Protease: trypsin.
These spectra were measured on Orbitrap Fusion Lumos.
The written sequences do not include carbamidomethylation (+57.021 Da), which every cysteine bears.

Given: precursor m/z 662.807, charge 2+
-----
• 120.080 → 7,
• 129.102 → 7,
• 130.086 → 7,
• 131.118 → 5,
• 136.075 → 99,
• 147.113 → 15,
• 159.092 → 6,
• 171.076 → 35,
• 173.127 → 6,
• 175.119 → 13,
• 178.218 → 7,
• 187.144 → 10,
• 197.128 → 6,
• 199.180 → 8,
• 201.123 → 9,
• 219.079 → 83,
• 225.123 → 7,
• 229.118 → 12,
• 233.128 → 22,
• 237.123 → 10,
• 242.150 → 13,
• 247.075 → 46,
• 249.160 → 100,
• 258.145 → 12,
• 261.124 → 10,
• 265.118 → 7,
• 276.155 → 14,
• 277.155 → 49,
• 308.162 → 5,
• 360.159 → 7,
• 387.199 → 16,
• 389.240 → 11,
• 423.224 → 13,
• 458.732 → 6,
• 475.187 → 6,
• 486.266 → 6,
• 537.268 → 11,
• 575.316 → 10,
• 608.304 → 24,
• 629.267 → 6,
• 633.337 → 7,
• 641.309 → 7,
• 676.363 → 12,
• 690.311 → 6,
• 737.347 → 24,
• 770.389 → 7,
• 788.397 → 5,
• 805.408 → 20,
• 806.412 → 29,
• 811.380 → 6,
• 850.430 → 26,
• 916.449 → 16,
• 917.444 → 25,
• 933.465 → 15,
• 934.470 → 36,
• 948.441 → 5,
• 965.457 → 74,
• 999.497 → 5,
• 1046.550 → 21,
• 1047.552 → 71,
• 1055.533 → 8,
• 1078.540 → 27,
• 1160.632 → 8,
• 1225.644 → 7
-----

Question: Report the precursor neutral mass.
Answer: In daltons, 1323.599, from (m/z − 1.00728) × 2.

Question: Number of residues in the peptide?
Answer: Number of residues: 11.

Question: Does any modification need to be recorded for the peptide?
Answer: No modifications to list.

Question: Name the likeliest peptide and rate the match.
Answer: DMIDLEANFEK (99%)

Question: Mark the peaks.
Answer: 147.113 y1 | 276.155 y2 | 423.224 y3 | 537.268 y4 | 608.304 y5 | 737.347 y6 | 850.430 y7 | 965.457 y8 | 1078.540 y9 | 247.075 b2 | 360.159 b3 | 475.187 b4 | 129.102 y1-H2O | 130.086 y1-NH3 | 258.145 y2-H2O | 219.079 a2 | 120.080 imm F
Looks chimeric with: YLLQETWLEK/2 at m/z 661.85, with 277.155 b2 | 389.240 y3 | 575.316 y4 | 676.363 y5 | 805.408 y6 | 933.465 y7 | 934.470 b7 | 1046.550 y8 | 1047.552 b8